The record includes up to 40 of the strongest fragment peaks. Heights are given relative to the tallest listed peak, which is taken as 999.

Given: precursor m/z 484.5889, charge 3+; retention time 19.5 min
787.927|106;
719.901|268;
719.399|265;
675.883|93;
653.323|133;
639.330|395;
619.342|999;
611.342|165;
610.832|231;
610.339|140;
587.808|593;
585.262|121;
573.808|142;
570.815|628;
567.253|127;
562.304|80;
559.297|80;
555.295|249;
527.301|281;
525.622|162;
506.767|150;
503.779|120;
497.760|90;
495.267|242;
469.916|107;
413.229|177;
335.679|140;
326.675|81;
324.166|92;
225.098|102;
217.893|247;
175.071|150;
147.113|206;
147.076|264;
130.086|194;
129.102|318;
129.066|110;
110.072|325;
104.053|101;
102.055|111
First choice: TRRNSVFQQGMK
Match probability: 90%
Calculated monoisotopic mass: 1450.7463 Da
Bonds covered: 4 of 11
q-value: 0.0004
Order not shown by the fragments: T1-Q8
What each peak is: 104.053 Imm-M | 129.102 y1-H2O | 130.086 y1-NH3 | 147.113 y1 | 495.267 b8^2 | 559.297 b9^2 | 587.808 b10^2 | 653.323 b11^2

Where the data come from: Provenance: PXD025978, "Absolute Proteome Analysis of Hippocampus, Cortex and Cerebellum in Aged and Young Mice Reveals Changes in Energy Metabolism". The material is from Mus musculus. enzyme=trypsin. Acquisition details: instrument Q Exactive HF, fragmentation HCD.